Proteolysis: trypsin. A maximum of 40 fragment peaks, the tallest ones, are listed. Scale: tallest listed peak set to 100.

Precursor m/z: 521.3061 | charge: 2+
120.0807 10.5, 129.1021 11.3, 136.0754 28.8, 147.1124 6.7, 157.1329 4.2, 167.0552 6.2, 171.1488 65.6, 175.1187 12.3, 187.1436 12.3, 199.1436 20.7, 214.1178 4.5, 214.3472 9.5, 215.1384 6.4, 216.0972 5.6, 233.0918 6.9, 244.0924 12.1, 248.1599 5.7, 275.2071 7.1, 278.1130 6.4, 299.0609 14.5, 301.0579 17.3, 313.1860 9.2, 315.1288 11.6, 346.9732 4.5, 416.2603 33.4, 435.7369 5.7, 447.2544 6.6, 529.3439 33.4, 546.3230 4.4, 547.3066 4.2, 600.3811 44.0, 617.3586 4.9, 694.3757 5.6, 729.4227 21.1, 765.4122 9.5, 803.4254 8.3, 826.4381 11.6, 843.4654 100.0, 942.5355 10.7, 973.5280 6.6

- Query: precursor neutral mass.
  1040.598 Da = 2 × (m/z − 1.00728).

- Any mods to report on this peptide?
  No, none to report.

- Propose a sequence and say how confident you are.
  1) VVNEALGALR | 99%

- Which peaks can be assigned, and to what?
  m/z 171.1488: a2
m/z 175.1187: y1
m/z 199.1436: b2
m/z 214.1178: int(VN)
m/z 216.0972: int(NE-CO)
m/z 244.0924: int(NE)
m/z 313.1860: b3
m/z 315.1288: int(NEA)
m/z 416.2603: y4
m/z 529.3439: y5
m/z 600.3811: y6
m/z 729.4227: y7
m/z 826.4381: y8-NH3
m/z 843.4654: y8
m/z 942.5355: y9